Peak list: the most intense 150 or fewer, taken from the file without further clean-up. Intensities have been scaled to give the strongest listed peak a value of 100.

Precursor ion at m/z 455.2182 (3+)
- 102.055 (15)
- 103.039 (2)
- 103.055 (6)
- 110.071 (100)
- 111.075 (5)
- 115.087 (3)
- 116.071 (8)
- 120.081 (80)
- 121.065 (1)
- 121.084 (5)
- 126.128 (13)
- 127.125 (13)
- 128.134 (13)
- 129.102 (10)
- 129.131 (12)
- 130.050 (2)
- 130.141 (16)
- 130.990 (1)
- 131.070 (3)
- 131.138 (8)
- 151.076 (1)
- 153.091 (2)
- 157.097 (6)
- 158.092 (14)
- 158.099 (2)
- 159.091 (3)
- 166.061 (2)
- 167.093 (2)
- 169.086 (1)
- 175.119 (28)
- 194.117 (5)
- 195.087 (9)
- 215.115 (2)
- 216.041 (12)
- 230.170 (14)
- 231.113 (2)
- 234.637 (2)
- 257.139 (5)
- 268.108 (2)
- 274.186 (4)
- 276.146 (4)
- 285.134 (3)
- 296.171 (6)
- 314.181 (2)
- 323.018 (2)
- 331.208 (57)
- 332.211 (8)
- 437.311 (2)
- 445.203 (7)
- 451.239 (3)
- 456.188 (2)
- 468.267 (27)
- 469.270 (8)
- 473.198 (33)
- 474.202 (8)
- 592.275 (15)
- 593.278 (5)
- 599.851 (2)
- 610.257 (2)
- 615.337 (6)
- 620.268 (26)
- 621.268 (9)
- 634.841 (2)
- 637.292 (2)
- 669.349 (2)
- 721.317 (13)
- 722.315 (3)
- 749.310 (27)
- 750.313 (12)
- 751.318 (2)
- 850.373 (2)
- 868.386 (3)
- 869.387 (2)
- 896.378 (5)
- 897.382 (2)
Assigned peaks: y1 (175.119), y2 (274.186), y3 (331.208), y4 (468.267), y4 2+ (234.637), y5 (615.337), b1 (473.198), b2 (620.268), b3 (749.310), b4 (896.378), y1-NH3 (158.092), y3-NH3 (314.181), y4-NH3 (451.239), a1 (445.203), a2 (592.275), a3 (721.317), a4 (868.386), int(GV-CO) (129.102), int(GV) (157.097), int(HG-CO) (167.093), int(HG) (195.087), int(FH-CO) (257.139), int(FH) (285.134), Imm-E (102.055), Imm-H (110.071), Imm-F (120.081), Imm-Y(ph) (216.041), tag ion (230.170), tag reporter (126.128), tag reporter (127.125), tag reporter (128.134), tag reporter (129.131), tag reporter (130.141), tag reporter (131.138), Imm-H isotope (111.075), Imm-F isotope (121.084), int(GV) isotope (158.099), y3 isotope (332.211), y4 isotope (469.270), b1 isotope (474.202), a2 isotope (593.278), b2 isotope (621.268), a3 isotope (722.315), b3 isotope (750.313), b3 2nd isotope (751.318), a4 isotope (869.387), b4 isotope (897.382)
Peptide candidates:
1. [+229.1629]-Y[+79.9663]FEFHGVR - 0.99
Error: +0.2 ppm
Bond coverage: 7 of 7
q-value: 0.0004
From protein: Sulfotransferase 4A1 (Sult4a1, P63046)
Location: 19-26
Organism: Mus musculus
Neutral mass: 1362.633 Da

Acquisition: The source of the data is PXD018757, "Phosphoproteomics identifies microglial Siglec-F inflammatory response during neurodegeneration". The specimen is from Mus musculus. Conditions of this sample: method: TMT labelled, phosphopeptide enrichment, LC-MS/MS; extract: phosphotyrosine enrichment. Peptides were generated by digestion with trypsin. These are HCD spectra.